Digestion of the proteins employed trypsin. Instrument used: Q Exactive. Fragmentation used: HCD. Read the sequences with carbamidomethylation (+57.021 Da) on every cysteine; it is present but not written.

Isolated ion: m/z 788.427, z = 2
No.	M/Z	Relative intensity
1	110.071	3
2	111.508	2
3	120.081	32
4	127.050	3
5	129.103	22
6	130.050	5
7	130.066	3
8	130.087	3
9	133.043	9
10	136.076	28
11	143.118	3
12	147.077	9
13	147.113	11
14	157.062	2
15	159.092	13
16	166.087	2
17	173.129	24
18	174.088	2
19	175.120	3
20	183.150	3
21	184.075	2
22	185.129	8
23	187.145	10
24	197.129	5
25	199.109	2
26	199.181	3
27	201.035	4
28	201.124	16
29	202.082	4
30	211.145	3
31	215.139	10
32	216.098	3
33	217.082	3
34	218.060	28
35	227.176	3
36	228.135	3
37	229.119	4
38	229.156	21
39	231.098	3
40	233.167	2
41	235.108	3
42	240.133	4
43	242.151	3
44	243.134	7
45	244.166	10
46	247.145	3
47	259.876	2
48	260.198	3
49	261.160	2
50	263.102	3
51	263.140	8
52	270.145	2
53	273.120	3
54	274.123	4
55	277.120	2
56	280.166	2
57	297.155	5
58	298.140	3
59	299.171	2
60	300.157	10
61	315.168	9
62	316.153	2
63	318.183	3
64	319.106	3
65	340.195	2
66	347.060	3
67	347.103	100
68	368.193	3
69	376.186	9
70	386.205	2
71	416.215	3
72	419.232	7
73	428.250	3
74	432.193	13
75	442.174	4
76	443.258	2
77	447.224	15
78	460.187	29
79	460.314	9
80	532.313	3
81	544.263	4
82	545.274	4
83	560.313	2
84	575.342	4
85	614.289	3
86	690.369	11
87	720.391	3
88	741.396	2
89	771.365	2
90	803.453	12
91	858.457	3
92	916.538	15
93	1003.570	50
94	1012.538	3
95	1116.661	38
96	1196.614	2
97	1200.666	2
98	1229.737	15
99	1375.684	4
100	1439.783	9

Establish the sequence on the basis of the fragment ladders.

The precursor appears at m/z 788.427 with charge 2+; its neutral mass is 1574.839 Da.

Take water plus a proton (19.018) as the start and read the y series from the C-terminus:
y1 147.113: +128.095 = K
y2 260.198: +113.085 = L/I
y4 460.314: +200.116 = a gap, perhaps L/I + S, or T + V
y5 575.342: +115.028 = D
y6 690.369: +115.027 = D
y7 803.453: +113.084 = L/I
y8 916.538: +113.085 = L/I
y9 1003.570: +87.032 = S
y10 1116.661: +113.091 = L/I
y11 1229.737: +113.076 = L/I
Step from the final y ion to the whole peptide (MH+): 346.11 = a gap, perhaps C(+57.02) + W

b-ion series, N-terminus onward, starting at 1.007 (a proton):
b2 218.060: +217.053 = a gap, perhaps C(+57.02) + G
b3 347.103: +129.043 = E
b4 460.187: +113.084 = L/I

Result: {217.053}ELLSLLDD{200.116}LK, incomplete where a mass is shown. L stands for leucine or isoleucine, which have the same mass.

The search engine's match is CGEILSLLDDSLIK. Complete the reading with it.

217.053 Da is C[Carbamidomethyl]G, whose residues add up to 217.052.
200.116 Da is SL, whose residues add up to 200.116.
The peptide's calculated mass is 1574.823 Da.

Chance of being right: 99%
Peak assignments: 147.113: y1, 260.198: y2, 460.314: y4, 575.342: y5, 690.369: y6, 803.453: y7, 916.538: y8, 1003.570: y9, 1116.661: y10, 1229.737: y11, 218.060: b2, 347.103: b3, 460.187: b4, 129.103: y1-H2O, 130.087: y1-NH3, 442.174: b4-H2O, 133.043: a1, 319.106: a3, 432.193: a4, 173.129: internal LS-CO, 199.181: internal IL-CO, 201.124: internal LS, 215.139: internal EI-CO, 227.176: internal IL, 229.119: internal LD, 243.134: internal EI, 298.140: internal DSL-H2O, 300.157: internal GEI, 316.153: internal DSL